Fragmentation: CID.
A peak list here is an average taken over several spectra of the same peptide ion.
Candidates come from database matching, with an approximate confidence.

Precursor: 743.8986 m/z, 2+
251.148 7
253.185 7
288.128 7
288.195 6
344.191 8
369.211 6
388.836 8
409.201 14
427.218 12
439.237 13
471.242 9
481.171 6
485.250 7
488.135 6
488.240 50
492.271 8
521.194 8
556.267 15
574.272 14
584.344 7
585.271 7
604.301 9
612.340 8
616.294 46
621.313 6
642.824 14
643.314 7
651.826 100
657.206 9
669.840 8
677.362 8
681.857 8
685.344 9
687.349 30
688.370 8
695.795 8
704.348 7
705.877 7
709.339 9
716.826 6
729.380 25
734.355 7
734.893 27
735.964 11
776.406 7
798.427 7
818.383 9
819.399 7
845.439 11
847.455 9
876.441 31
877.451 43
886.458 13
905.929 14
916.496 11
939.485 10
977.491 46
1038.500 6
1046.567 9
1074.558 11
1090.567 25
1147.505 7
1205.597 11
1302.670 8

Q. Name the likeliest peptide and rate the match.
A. LAPDLTFLQPSER (secure)

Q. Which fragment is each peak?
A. 427.218 = internal PDLT | 488.240 = y4 | 492.271 = b5-H2O | 574.272 = internal PDLTF | 616.294 = y5 | 642.824 = y11-H2O++ | 643.314 = y11-NH3++ | 651.826 = y11++ | 687.349 = y12++ | 729.380 = y6 | 734.893 = precursor-H2O++ | 876.441 = y7 | 977.491 = y8 | 1090.567 = y9 | 1205.597 = y10 | 1302.670 = y11

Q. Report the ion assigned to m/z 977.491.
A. The identity of the m/z 977.491 peak is y8: the last 8 residues (TFLQPSER), charge 1+.

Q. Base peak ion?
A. Identity of m/z 651.826: y11++ - the last 11 residues (PDLTFLQPSER), charge 2+.

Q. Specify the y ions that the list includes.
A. y4, y5, y6, y7, y8, y9, y10, y11 and y12.